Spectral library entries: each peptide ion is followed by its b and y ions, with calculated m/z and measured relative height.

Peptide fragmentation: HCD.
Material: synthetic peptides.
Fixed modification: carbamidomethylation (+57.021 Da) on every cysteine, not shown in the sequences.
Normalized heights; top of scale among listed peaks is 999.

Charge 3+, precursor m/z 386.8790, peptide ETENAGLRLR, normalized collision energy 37
BEGIN PEAKS
- 175.119 999 [y1]
- 222.656 69 [y3^2]
- 231.098 87 [b2]
- 279.198 103 [y4^2]
- 288.203 236 [y2]
- 307.708 342 [y5^2]
- 343.227 670 [y6^2]
- 400.248 783 [y7^2]
- 464.770 523 [y8^2]
- 515.294 244 [y9^2]
- 614.410 65 [y5]
- 685.447 54 [y6]
- 799.490 43 [y7]
END PEAKS

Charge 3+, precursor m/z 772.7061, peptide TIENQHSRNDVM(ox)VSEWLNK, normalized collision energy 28
BEGIN PEAKS
- 147.113 307 [y1]
- 215.139 538 [b2]
- 261.156 695 [y2]
- 344.182 110 [b3]
- 374.240 225 [y3]
- 458.225 60 [b4]
- 483.741 46 [b8^2]
- 540.763 37 [b9^2]
- 560.319 314 [y4]
- 586.283 161 [b5]
- 598.276 589 [b10^2]
- 647.810 441 [b11^2]
- 689.362 157 [y5]
- 721.328 532 [b12^2]
- 723.342 108 [b6]
- 753.872 60 [y12^2]
- 770.862 262 [b13^2]
- 776.394 386 [y6]
- 797.388 479 [y13^2]
- 814.378 51 [b14^2]
- 865.918 600 [y14^2]
- 875.462 368 [y7]
- 878.900 432 [b15^2]
- 929.947 136 [y15^2]
- 971.939 250 [b16^2]
- 986.968 362 [y16^2]
- 1022.498 280 [y8]
- 1028.481 203 [b17^2]
- 1051.490 999 [y17^2]
- 1080.518 53 [b9]
- 1085.503 63 [b18^2]
- 1121.566 122 [y9]
- 1195.545 48 [b10]
END PEAKS

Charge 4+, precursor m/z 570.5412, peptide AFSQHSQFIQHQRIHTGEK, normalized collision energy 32
BEGIN PEAKS
- 147.113 267 [y1]
- 219.113 204 [b2]
- 333.177 99 [y3]
- 434.225 166 [y4]
- 553.297 322 [y9^2]
- 571.283 999 [y5]
- 615.980 636 [b15^3]
- 615.987 636 [y15^3]
- 617.326 261 [y10^2]
- 658.673 56 [y16^3]
- 673.868 146 [y11^2]
- 684.367 67 [y6]
- 687.684 963 [y17^3]
- 711.684 66 [b18^3]
- 736.707 332 [y18^3]
- 747.402 249 [y12^2]
- 786.353 61 [b7]
- 811.432 175 [y13^2]
- 854.937 597 [b14^2]
- 854.948 597 [y14^2]
- 923.466 615 [b15^2]
- 923.477 615 [y15^2]
- 933.421 97 [b8]
- 1105.586 61 [y9]
END PEAKS